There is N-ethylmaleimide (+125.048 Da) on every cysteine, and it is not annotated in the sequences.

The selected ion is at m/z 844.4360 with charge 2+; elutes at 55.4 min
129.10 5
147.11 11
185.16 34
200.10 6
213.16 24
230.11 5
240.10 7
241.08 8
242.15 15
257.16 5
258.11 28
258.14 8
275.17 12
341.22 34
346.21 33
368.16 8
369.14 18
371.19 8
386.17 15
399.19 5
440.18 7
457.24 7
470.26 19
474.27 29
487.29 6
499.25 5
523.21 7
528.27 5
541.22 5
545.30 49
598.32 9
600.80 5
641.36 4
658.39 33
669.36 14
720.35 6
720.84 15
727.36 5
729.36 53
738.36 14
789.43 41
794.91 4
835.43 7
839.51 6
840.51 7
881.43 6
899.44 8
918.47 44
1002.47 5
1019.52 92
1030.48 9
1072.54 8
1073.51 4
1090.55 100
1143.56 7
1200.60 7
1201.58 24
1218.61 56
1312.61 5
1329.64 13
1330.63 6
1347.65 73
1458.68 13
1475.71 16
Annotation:
129.10: y1-H2O
147.11: y1
185.16: a2
200.10: QA internal
213.16: b2
230.11: QE-CO internal
240.10: QE-H2O internal
242.15: LQ internal
257.16: y2-H2O
258.11: QE internal
258.14: y2-NH3
275.17: y2
341.22: b3
346.21: y3
368.16: QEQ-H2O internal
371.19: LQE internal
386.17: QEQ internal
457.24: y4-NH3
470.26: b4
474.27: y4
499.25: LQEQ internal
528.27: y5-NH3
545.30: y5
598.32: b5
600.80: y11-H2O^2+
641.36: y6-NH3
658.39: y6
669.36: b6
729.36: y13-H2O^2+
738.36: y13^2+
789.43: y7
794.91: y14^2+
835.43: precursor-H2O^2+
881.43: b8-H2O
899.44: b8
918.47: y8
1019.52: y9
1030.48: b9
1072.54: y10-H2O
1090.55: y10
1143.56: b10
1200.60: y11-H2O
1201.58: y11-NH3
1218.61: y11
1329.64: y12-H2O
1330.63: y12-NH3
1347.65: y12
1458.68: y13-NH3
1475.71: y13
Proposed sequence: VLQEQATEMLAQAQK, very high
Precursor error: -2.1 ppm; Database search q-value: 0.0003; Stretches of unproven order: none

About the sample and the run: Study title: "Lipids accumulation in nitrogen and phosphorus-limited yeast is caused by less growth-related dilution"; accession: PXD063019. Organisms in this study: Yarrowia lipolytica and Rhodotorula toruloides. Conditions of this sample: strain: IFO0880; material: cells; method: label-free data-dependent acquisition, Orbitrap Fusion Lumos. Digestion: trypsin. The data were collected using HCD fragmentation.